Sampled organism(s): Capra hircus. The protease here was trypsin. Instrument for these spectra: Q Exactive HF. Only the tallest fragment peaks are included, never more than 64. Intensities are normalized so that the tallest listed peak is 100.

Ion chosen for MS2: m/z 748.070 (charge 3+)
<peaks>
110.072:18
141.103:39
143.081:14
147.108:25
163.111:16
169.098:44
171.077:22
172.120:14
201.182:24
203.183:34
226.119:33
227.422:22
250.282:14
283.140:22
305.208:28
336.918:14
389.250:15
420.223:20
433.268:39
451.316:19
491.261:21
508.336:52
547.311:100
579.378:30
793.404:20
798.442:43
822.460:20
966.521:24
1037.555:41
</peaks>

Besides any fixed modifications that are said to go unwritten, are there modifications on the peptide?
Yes, the peptide carries an iTRAQ 8-plex tag on the N-terminus and an iTRAQ 8-plex tag on K19.

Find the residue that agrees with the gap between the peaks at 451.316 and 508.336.
Observed difference: 57.020. Matching residue: glycine (G). Residue mass: 57.021.

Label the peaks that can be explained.
* 451.32 = y1
* 508.34 = y2
* 579.38 = y3
* 822.46 = y6
* 433.27 = b1
* 547.31 = b2
* 798.44 = b5
* 966.52 = b7
* 1037.56 = b8
* 141.10 = PA-CO internal
* 143.08 = AA internal
* 169.10 = PA internal
* 226.12 = GPA internal
* 283.14 = PAGG internal
* 420.22 = PPGPA internal
* 491.26 = PPGPAA internal

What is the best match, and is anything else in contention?
(+304.21)-QNPPGPAAPAGGTGDAAGK(+304.21)
Probability correct: 99%